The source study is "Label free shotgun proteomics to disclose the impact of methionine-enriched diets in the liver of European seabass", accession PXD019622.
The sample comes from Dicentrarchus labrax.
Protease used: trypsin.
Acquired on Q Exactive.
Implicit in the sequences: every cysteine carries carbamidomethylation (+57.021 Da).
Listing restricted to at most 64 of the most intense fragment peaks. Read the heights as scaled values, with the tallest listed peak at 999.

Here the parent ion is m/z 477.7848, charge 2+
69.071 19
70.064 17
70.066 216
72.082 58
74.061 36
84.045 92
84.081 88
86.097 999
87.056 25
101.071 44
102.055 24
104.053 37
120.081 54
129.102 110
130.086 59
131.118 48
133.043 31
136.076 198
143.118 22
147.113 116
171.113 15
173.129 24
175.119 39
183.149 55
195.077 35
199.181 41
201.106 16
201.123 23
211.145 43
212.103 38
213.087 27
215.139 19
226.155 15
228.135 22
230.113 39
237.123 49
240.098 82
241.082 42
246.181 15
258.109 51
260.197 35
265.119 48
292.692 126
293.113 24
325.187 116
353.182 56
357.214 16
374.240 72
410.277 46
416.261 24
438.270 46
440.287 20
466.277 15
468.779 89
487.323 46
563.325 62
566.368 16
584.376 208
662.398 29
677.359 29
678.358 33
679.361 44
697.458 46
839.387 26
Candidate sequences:
1. QELPINIK (0.99)
Modified residues: none
Precursor mass error: +0.5 ppm
Source protein: Cytosolic non-specific dipeptidase (cndp2, A0A8C4GQR2)
Position in protein: 172-179
Precursor neutral mass: 953.555 Da
Stretches of unproven order: Q1-E2
Fragment matches: 147.113 [y1] | 260.197 [y2] | 374.240 [y3] | 487.323 [y4] | 584.376 [y5] | 292.692 [y5++] | 697.458 [y6] | 258.109 [b2] | 129.102 [y1-H2O] | 130.086 [y1-NH3] | 357.214 [y3-NH3] | 240.098 [b2-H2O] | 241.082 [b2-NH3] | 353.182 [b3-H2O] | 677.359 [b6-H2O] | 101.071 [a1] | 230.113 [a2] | 468.779 [parent-H2O++] | 183.149 [int. LP-CO] | 211.145 [int. LP] | 228.135 [int. IN] | 325.187 [int. PIN] | 438.270 [int. LPIN] | 70.066 [P immonium] | 84.045 [E-H2O immonium] | 84.081 [K-NH3 immonium] | 86.097 [L/I immonium] | 87.056 [N immonium] | 102.055 [E immonium]